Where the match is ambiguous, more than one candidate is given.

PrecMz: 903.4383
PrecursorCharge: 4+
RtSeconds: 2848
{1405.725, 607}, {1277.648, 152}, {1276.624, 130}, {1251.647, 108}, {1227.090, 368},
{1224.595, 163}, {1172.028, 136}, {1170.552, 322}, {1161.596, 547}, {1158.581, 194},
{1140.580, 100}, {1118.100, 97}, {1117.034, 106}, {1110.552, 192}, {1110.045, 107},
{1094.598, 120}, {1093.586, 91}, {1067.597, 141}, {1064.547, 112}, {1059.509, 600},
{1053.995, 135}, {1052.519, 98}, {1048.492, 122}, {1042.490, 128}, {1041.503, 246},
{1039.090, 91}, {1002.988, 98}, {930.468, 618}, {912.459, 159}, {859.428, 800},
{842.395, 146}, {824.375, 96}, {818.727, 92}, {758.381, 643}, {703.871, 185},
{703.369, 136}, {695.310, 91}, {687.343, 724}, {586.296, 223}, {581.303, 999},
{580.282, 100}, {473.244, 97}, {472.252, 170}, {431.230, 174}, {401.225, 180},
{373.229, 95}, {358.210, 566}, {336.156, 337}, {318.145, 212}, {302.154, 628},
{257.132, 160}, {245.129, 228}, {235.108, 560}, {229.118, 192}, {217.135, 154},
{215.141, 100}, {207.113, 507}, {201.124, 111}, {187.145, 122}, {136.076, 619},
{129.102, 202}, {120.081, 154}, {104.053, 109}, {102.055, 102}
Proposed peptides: {"YATLMDFFDEKQSYKLDPFLVEATATNNPNK": "very likely"}
Formula: C164H244N38O52S; Calculated mass: 3609.7338 Da; Error: -2.7 ppm; Bonds covered: 15 of 30; From protein: Cytochrome c assembly protein (Celly_3147, F0RE09); Position in protein: 595-625; Measured neutral mass: 3609.724 Da; Stretches of unproven order: Y1-A2, L4-M5, F7-D17, P18-F19, P29-K31
Fragment annotation:
358.210 → y3
472.252 → y4
586.296 → y5
687.343 → y6
758.381 → y7
859.428 → y8
930.468 → y9
1059.509 → y10
1158.581 → y11
235.108 → b2
336.156 → b3
580.282 → b5
695.310 → b6
1048.492 → b17²⁺
1170.552 → b19²⁺
1227.090 → b20²⁺
1276.624 → b21²⁺
129.102 → y1-H2O
842.395 → y8-NH3
912.459 → y9-H2O
1041.503 → y10-H2O
1042.490 → y10-NH3
318.145 → b3-H2O
431.230 → b4-H2O
207.113 → a2
187.145 → int(TL-CO)
201.124 → int(LD-CO)
215.141 → int(TL)
217.135 → int(PF-CO)
229.118 → int(LD)
245.129 → int(PF)
473.244 → int(LDPF)
102.055 → E immonium
104.053 → M immonium
120.081 → F immonium
136.076 → Y immonium
Another precursor seems to contribute: GLMVPFPPSSPSMALFK (2+), giving b3 302.154, b4 401.225, y10 1064.547, y11 1161.596, y13 1405.725

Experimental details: Species listed for the study: Cellulophaga lytica and Pseudosulfitobacter pseudonitzschiae. Sample details: material: cells from agar colonies; medium: RMAR agar (1.2% agar). Enzymatic digestion was performed using trypsin. The instrument in this experiment was Orbitrap Exploris 480; ions were fragmented by HCD.